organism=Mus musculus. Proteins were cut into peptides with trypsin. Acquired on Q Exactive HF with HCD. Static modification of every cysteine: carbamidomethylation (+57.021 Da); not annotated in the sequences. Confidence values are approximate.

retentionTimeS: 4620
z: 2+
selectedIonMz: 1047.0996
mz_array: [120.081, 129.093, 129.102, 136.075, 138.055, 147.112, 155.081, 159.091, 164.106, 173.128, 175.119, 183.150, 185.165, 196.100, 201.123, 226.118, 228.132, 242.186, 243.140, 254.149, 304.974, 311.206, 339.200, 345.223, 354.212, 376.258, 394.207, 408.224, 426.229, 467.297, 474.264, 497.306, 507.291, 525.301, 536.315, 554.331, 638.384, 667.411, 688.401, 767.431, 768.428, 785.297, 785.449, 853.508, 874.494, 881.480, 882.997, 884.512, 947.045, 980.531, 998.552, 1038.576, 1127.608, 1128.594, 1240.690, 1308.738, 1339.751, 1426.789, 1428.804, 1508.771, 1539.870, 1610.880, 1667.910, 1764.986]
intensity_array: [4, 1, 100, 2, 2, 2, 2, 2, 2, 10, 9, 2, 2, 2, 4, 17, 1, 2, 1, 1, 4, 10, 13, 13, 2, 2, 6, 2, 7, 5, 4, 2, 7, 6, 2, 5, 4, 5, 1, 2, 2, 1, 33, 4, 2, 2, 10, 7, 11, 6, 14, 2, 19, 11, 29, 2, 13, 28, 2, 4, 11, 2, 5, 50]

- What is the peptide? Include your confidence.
  SLKPGALSVIENVPTIEGLR - very high, 99%

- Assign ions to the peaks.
  155.08 [int PG] | 173.13 [a2] | 175.12 [y1] | 201.12 [b2] | 226.12 [int PGA] | 242.19 [int LK] | 311.21 [b3-H2O] | 339.20 [int PGAL] | 345.22 [y3] | 354.21 [int KPGA] | 474.26 [y4] | 525.30 [int PGALSV] | 536.32 [b6-H2O] | 554.33 [b6] | 667.41 [b7] | 688.40 [y6] | 767.43 [y7-H2O] | 768.43 [y7-NH3] | 785.45 [y7] | 853.51 [b9] | 874.49 [y17-NH3 2+] | 883.00 [y17 2+] | 884.51 [y8] | 947.05 [y18 2+] | 998.55 [y9] | 1038.58 [precursor-NH3 2+] | 1127.61 [y10] | 1240.69 [y11] | 1308.74 [b13] | 1339.75 [y12] | 1426.79 [y13] | 1539.87 [y14] | 1610.88 [y15] | 1667.91 [y16] | 1764.99 [y17]

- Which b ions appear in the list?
  b2, b6, b7, b9 and b13.

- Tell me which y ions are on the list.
  y1, y3, y4, y6, y7, y8, y9, y10, y11, y12, y13, y14, y15, y16, y17 and y18.

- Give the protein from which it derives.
  STAM-binding protein (Stambp, Q9CQ26), residues 236 to 255.

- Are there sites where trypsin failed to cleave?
  Count: 0.